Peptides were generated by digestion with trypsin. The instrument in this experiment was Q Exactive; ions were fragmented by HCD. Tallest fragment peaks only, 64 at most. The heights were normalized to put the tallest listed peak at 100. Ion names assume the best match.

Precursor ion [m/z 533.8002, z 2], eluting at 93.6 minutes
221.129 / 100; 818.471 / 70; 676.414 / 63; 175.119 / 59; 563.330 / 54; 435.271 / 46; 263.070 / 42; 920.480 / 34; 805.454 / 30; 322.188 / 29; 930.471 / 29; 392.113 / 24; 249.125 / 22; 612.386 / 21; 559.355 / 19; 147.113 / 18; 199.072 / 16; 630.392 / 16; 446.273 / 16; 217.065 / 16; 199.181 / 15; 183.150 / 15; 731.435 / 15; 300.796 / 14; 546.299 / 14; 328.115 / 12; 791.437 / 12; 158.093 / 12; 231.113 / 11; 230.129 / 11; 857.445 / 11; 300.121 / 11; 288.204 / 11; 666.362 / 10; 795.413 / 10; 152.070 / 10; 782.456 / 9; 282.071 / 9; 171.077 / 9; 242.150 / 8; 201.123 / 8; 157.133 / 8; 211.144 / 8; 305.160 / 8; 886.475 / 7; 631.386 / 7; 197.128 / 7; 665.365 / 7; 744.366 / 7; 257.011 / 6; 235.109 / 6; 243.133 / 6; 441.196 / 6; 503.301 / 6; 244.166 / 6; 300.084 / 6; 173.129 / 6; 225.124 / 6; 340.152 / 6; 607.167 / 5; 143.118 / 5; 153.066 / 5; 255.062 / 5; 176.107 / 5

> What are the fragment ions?
175.119 y1 +R, 288.204 y2 +L, 446.273 y4 +SA, 559.355 y5 +L, 630.392 y6 +A, 731.435 y7 +T, 818.471 y8 +S, 249.125 b2 +TF, 158.093 y1-NH3, 612.386 y6-H2O, 231.113 b2-H2O, 221.129 a2

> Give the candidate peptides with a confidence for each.
TFSTALSALR
P(correct): 0.99
Further peaks fit a co-eluting peptide: M(ox)DELQLFR [z=2] - 263.070 b2, 322.188 y2, 392.113 b3, 435.271 y3, 563.330 y4, 676.414 y5, 805.454 y6, 920.480 y7